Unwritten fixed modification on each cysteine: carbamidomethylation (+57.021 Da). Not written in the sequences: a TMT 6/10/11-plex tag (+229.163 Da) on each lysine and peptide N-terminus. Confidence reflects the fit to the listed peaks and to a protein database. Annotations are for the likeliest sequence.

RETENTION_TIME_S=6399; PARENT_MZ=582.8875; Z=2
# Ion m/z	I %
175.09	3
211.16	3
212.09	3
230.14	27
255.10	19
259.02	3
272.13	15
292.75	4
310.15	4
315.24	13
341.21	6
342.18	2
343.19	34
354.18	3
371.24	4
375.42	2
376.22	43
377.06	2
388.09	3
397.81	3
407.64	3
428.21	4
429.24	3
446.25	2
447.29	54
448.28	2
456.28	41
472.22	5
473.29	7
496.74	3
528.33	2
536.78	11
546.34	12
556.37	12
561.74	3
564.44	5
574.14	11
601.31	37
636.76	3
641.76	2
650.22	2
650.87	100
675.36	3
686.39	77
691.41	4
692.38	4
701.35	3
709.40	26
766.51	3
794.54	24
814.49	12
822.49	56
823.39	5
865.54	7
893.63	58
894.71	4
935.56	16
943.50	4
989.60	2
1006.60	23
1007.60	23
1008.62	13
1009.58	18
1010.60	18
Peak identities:
175.09 → y1 +R
272.13 → y2 +P
371.24 → y3 +V
709.40 → y6 +QPL
822.49 → y7 +L
343.19 → b1 +L
456.28 → b2 +L
794.54 → b5 +QPL
893.63 → b6 +V
255.10 → y2-NH3
354.18 → y3-NH3
691.41 → y6-H2O
692.38 → y6-NH3
315.24 → a1
556.37 → a3
766.51 → a5
865.54 → a6
574.14 → parent-H2O++
823.39 → y7 isotope
894.71 → b6 isotope
Interpretation: LLQPLVPR [99%]
Elemental formula: C52[13C]4H98N13[15N]O12 | Intensity explained: 38% | Bonds covered: 5 of 7 | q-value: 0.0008 | Precursor neutral mass: 1163.760 Da

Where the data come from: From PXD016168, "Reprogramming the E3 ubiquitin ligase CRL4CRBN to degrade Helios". This one is from Homo sapiens. The protease here was trypsin. Measured on Orbitrap Fusion Lumos (CID). Low-resolution MS/MS; allow 0.5 m/z on fragment masses.